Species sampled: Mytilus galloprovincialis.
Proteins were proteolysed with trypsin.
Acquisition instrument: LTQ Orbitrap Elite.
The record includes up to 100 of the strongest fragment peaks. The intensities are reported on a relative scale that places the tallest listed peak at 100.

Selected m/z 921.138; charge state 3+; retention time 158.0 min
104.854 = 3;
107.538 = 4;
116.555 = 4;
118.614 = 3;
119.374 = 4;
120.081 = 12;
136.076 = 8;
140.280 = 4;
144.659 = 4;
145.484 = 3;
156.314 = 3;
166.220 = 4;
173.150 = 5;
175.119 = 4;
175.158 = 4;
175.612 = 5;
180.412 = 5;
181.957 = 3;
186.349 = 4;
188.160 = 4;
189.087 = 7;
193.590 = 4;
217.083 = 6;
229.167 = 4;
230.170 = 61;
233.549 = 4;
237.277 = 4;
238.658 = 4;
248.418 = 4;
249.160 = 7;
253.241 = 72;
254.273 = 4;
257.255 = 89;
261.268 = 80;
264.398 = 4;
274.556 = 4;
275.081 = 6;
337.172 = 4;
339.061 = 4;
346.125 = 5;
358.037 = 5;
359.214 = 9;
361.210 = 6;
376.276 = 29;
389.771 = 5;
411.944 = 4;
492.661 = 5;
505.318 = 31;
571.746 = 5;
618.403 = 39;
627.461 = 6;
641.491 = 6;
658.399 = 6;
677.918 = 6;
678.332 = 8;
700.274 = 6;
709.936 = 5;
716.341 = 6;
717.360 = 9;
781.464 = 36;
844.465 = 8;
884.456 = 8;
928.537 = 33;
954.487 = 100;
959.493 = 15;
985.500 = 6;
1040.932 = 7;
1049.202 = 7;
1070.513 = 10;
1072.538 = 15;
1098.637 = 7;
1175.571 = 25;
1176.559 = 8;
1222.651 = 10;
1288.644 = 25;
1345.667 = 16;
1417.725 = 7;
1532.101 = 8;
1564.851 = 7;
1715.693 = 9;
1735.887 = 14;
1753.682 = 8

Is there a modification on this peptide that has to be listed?
Yes, it carries a TMT 6/10/11-plex tag on K5, carbamidomethylation on C13 and a TMT 6/10/11-plex tag on K20.

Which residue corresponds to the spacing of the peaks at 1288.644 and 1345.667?
Here the gap is 57.023, a match for glycine (G) with its residue mass of 57.021.

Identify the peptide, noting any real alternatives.
1. TDEIK[+229.1629]EDDLGTGC[+57.0215]GLFYIEK[+229.1629]	confident, 99%

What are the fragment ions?
120.08 -> Imm-F | 136.08 -> Imm-Y | 189.09 -> a2 | 217.08 -> b2 | 230.17 -> cleaved tag | 275.08 -> internal GC[+57.0215]G | 346.13 -> b3 | 376.28 -> y1 | 505.32 -> y2 | 618.40 -> y3 | 717.36 -> internal K[+229.1629]EDD | 781.46 -> y4 | 928.54 -> y5 | 1098.64 -> y7 | 1175.57 -> b8 | 1288.64 -> b9 | 1345.67 -> b10